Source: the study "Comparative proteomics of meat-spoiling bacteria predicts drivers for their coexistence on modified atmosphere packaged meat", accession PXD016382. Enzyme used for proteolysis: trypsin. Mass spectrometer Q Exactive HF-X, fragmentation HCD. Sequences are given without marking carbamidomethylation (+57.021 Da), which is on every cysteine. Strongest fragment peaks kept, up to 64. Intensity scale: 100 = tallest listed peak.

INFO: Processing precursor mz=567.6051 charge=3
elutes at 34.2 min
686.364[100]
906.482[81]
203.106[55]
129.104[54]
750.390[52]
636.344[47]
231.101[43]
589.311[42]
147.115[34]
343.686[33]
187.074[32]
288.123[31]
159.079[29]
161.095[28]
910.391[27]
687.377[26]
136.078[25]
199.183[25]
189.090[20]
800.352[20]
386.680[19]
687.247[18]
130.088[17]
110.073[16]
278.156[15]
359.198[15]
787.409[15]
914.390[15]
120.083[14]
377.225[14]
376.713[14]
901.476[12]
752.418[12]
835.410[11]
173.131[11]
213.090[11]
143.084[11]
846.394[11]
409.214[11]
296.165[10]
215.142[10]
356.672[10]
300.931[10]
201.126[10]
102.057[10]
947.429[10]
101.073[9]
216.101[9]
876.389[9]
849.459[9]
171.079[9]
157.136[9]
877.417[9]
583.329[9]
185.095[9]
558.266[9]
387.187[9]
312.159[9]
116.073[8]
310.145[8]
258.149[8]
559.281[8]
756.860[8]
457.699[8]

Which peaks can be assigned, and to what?
imm. H = 110.073 | y1-18 = 129.104 | y1-17 = 130.088 | y1 = 147.115 | a2 = 161.095 | b2-18 = 171.079 | b2 = 189.090 | y2 = 278.156 | int. TPP = 296.165 | int. PPD = 310.145 | int. PDV = 312.159 | y6^2+ = 343.686 | y3 = 377.225 | int. PPDV = 409.214 | b9^2+ = 457.699 | y5 = 589.311 | y6 = 686.364 | y14^2+ = 756.860 | y7 = 787.409 | b8 = 800.352 | b9 = 914.390

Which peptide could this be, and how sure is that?
TSGSHGCINTPPDVMK [0.99]